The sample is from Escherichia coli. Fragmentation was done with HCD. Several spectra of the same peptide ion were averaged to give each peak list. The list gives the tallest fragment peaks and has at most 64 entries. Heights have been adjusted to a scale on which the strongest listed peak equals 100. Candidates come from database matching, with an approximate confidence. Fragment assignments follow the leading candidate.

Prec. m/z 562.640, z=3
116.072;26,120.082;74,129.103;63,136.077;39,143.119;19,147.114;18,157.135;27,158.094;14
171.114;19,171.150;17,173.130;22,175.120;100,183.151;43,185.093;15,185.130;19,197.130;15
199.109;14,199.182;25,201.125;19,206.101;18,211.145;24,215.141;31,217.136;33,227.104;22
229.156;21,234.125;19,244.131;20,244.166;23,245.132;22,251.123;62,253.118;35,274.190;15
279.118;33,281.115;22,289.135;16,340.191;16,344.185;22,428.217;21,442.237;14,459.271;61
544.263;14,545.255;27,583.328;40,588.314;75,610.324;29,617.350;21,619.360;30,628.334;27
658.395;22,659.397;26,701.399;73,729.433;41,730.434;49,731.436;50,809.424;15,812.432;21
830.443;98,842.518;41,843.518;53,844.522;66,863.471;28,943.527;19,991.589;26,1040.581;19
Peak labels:
175.120  y1 +R
274.190  y2 +V
459.271  y4 +NA
588.314  y5 +E
701.399  y6 +L
830.443  y7 +E
943.527  y8 +I
1040.581  y9 +P
171.114  b2 +LG
158.094  y1-NH3
812.432  y7-H2O
442.237  b5-H2O
628.334  b7-H2O
143.119  a2
244.166  a3
340.191  internal-PIE
428.217  internal-LENA
Possible peptides:
#1 LGTSTVSPIELENAVR	high, 99%
Chemical formula: C72H124N20O26; Explained intensity: 31%; Protein match: Bifunctional protein HldE (hldE, P76658); Stretches of unproven order: L1-G2, T3-S7, N13-A14